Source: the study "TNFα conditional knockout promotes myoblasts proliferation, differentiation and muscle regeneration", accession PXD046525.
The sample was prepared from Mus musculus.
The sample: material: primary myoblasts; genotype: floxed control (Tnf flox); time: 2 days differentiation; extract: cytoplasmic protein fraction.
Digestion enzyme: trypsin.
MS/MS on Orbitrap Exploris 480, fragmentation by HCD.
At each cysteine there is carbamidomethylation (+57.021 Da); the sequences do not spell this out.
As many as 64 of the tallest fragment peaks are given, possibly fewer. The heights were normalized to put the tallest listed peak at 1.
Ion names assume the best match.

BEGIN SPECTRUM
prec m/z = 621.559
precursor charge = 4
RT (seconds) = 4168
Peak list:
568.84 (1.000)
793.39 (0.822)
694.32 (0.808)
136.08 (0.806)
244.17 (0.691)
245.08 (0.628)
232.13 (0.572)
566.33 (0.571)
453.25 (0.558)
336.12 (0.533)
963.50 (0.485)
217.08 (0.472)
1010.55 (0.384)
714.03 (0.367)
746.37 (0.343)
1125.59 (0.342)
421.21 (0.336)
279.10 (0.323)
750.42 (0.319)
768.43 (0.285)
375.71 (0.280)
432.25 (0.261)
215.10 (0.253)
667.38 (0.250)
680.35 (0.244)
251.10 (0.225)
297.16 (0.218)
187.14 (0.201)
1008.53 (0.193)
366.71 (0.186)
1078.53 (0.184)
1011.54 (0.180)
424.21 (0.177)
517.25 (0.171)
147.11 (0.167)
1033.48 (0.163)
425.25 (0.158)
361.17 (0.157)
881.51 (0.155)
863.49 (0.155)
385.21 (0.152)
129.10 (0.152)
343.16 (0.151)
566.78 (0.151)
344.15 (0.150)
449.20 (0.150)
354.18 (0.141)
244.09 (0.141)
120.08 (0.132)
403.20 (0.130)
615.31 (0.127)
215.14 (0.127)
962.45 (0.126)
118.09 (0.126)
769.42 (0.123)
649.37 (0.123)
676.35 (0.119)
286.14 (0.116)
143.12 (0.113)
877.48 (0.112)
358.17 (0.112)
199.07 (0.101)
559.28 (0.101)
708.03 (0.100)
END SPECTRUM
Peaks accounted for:
* 746.37 = y6
* 424.21 = y7^2
* 962.45 = y8
* 1033.48 = y9
* 517.25 = y9^2
* 566.78 = y10^2
* 680.35 = y13^2
* 714.03 = y20^3
* 245.08 = b2
* 344.15 = b3
* 217.08 = a2
Ranking: {"DEVTCVGHIIGAVVADTPEHAHR": "very likely, 90%"}
Modified residues: only the fixed ones | Formula: C105H167N33O35S | Monoisotopic mass: 2482.2023 Da | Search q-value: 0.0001 | Protein match: Xanthine dehydrogenase/oxidase (Xdh, Q00519) | Protein's organism: Mus musculus | Precursor neutral mass: 2482.207 Da
Another precursor seems to contribute: YDGLVGMFDPK, charge 2, m/z 621.30; its peaks: y1 147.11, y2 244.17, b2 279.10, b3 336.12, b4 449.20, y6 694.32, y7 793.39, y9 963.50, y10 1078.53